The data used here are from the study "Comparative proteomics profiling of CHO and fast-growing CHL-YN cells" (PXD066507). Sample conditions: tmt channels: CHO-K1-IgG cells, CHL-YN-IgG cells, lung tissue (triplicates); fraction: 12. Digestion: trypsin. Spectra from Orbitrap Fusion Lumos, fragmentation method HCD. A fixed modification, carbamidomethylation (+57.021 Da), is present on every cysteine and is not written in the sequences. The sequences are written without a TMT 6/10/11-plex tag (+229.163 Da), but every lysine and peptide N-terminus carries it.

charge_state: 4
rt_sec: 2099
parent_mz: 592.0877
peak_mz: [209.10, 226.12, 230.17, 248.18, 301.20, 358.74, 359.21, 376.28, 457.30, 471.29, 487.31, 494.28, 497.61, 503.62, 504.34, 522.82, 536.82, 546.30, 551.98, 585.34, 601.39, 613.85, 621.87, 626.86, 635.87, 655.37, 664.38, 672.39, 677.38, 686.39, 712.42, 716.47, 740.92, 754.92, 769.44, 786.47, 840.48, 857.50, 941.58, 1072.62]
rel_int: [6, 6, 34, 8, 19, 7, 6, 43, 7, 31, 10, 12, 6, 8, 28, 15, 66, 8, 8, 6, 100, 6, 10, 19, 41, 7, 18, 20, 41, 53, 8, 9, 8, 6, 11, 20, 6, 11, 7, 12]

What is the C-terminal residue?
K, lysine.

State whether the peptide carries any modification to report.
None.

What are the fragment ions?
376.28: y1
504.34: y2
601.39: y3
301.20: y3^2
786.47: y5
857.50: y6
359.21: b1
716.47: b2
358.74: b2^2
941.58: b4
471.29: b4^2
1072.62: b5
536.82: b5^2
585.34: b6^2
635.87: b7^2
686.39: b8^2
754.92: b9^2
503.62: b9^3
546.30: b11^3
487.31: y2-NH3
712.42: y4-NH3
769.44: y5-NH3
840.48: y6-NH3
626.86: b7-H2O^2
677.38: b8-H2O^2
209.10: int. HA
226.12: int. PQ
230.17: whole tag

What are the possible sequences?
{"EKPQMPTTHAGQPQK": 0.99}

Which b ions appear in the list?
b1, b2, b4, b5, b6, b7, b8, b9 and b11.

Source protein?
Ubiquitin-associated protein 2 (Ubap2, A0A8C2MDT5), residues 15 to 29 (shared; other genes: 1).

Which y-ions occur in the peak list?
y1, y2, y3, y5 and y6.

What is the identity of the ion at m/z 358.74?
The peak at m/z 358.74 belongs to b2^2, i.e. the first 2 residues (EK), charge 2+.